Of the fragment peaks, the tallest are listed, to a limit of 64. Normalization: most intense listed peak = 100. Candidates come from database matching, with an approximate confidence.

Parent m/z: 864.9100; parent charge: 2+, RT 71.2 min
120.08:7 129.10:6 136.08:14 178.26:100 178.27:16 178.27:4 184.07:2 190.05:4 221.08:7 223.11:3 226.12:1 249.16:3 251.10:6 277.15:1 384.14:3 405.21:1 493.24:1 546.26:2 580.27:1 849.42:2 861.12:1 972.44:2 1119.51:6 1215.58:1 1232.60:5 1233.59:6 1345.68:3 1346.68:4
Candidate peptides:
1. SNKYSTFSGFIIYSD, probability 99%
PTMs: none
Formula: C80H113N17O26
Calculated mass: 1727.8043 Da
Share of listed intensity explained: 29%
Cleavages seen: 7 of 14
Organism: Homo sapiens
Observed mass: 1727.805 Da
Fragment annotation:
imm(Y) 136.08
y2 221.08
imm(F) 120.08
b11 iso1 1233.59
b10 1119.51
b11 1232.60
b12 iso1 1346.68
y3 384.14
b12 1345.68
b9 972.44
b2-H2O 184.07
b4 493.24
int(SGFI) 405.21
b5 580.27

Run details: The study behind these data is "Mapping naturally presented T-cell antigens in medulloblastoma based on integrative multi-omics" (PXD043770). The biological source of the sample is Homo sapiens. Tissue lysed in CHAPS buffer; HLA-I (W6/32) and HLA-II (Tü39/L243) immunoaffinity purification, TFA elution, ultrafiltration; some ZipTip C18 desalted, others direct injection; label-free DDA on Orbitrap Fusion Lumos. The sample: material: brain tumor tissue; clinical group: medulloblastoma; extract: HLA class II immunoprecipitation (Tü39 and L243). No protease was added before measurement. Run on Orbitrap Fusion Lumos, fragmented with HCD.